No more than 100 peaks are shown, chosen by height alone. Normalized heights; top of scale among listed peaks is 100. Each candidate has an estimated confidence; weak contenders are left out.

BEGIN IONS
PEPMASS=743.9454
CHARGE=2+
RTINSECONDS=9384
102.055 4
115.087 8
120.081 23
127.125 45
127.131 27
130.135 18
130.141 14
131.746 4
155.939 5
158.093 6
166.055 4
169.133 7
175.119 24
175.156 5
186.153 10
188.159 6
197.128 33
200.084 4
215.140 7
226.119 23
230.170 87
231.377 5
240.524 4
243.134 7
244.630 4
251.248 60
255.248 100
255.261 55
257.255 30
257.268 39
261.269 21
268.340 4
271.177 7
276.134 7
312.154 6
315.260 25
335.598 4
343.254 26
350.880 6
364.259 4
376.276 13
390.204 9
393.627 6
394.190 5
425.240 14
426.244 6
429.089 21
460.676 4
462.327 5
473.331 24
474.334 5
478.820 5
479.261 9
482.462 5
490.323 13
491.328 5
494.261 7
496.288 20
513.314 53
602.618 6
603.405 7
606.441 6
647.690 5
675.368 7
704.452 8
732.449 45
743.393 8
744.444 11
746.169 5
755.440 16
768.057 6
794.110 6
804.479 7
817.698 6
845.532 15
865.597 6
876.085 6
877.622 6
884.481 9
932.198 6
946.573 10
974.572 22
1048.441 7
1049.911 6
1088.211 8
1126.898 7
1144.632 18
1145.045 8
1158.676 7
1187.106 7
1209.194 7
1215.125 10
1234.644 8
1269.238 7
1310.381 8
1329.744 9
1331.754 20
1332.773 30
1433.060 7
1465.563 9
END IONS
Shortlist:
#1 [TMT6plex]-LFLELEPQIR [99%]
Molecular formula: C67[13C]4H116N15[15N]O18
Theoretical neutral mass: 1485.8758 Da
Error: +0.3 ppm
Bonds covered: 7 of 9
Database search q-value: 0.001
Precursor neutral mass: 1485.876 Da
Residues whose order the peaks leave open: P7-I9
Explained peaks: 102.055 -> imm. E, 120.081 -> imm. F, 127.125 -> reporter, 127.131 -> reporter, 130.135 -> reporter, 130.141 -> reporter, 158.093 -> y1-NH3, 175.119 -> y1, 230.170 -> cleaved tag, 271.177 -> y2-NH3, 315.260 -> a1, 343.254 -> b1, 390.204 -> int. FLE, 462.327 -> a2, 490.323 -> b2, 491.328 -> b2 iso1, 496.288 -> y4-NH3, 513.314 -> y4, 603.405 -> b3, 704.452 -> a4, 732.449 -> b4, 755.440 -> y6, 845.532 -> b5, 884.481 -> y7, 974.572 -> b6, 1144.632 -> y9

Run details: This sample is of Cyprinodon variegatus origin. Recorded for this sample: run type: fraction series; material: liver; sex: male; TMT mix: 5 ethinyl estradiol 100 ng/L pools and 5 solvent control (DMSO) pools; time: 7 days exposure. The proteins had been digested by trypsin. Measurements were performed with LTQ Orbitrap Elite as the instrument.